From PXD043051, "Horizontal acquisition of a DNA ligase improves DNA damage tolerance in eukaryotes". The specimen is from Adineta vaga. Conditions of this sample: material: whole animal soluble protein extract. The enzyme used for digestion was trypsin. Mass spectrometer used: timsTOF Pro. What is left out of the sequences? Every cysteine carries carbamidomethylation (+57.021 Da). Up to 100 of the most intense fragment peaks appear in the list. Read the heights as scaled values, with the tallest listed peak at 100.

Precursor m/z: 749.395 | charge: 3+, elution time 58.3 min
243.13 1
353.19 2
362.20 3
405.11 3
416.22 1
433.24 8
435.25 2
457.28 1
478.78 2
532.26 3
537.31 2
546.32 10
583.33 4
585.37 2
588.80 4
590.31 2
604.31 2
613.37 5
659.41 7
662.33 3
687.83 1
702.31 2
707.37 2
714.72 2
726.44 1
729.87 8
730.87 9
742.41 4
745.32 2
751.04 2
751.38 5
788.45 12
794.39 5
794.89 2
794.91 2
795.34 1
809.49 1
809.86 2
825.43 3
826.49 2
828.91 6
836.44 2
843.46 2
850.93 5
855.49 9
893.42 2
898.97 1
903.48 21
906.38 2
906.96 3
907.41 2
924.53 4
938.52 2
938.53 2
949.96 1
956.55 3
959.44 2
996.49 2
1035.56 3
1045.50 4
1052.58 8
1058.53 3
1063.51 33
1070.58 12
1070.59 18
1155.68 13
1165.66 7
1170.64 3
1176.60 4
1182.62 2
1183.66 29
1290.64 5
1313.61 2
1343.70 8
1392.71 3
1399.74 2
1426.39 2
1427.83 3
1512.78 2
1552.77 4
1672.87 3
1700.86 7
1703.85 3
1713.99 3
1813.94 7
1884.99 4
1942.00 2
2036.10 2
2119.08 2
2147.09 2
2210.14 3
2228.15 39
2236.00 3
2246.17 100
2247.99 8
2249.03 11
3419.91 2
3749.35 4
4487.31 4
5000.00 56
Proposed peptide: KKENIELTNICDELLATNK
Probability correct: 99%
Modified residues: only the fixed ones; Formula: C95H164N26O34S; Cleavages seen: 12 of 18; Neutral mass: 2245.163 Da; Order not shown by the fragments: K1-I5, T17-K19
Peaks accounted for:
y3: 362.20
internal CDE: 405.11
y4-NH3: 416.22
y4: 433.24
b8 2+: 478.78
y9 2+: 532.26
y5: 546.32
b10-H2O 2+: 583.33
a5: 585.37
y10 2+: 588.80
b5: 613.37
y6: 659.41
y12-NH3 2+: 687.83
b12 2+: 729.87
b6: 742.41
y7: 788.45
b13 2+: 794.39
b14 2+: 850.93
b7: 855.49
b15-NH3 2+: 898.97
y8: 903.48
b8-H2O: 938.53
b8: 956.55
y9-H2O: 1045.50
b9-H2O: 1052.58
y9: 1063.51
b9: 1070.59
a10: 1155.68
b10-H2O: 1165.66
y10: 1176.60
b10: 1183.66
y11: 1290.64
b11: 1343.70
b14: 1700.86
b15: 1813.94
b16: 1884.99
precursor: 2246.17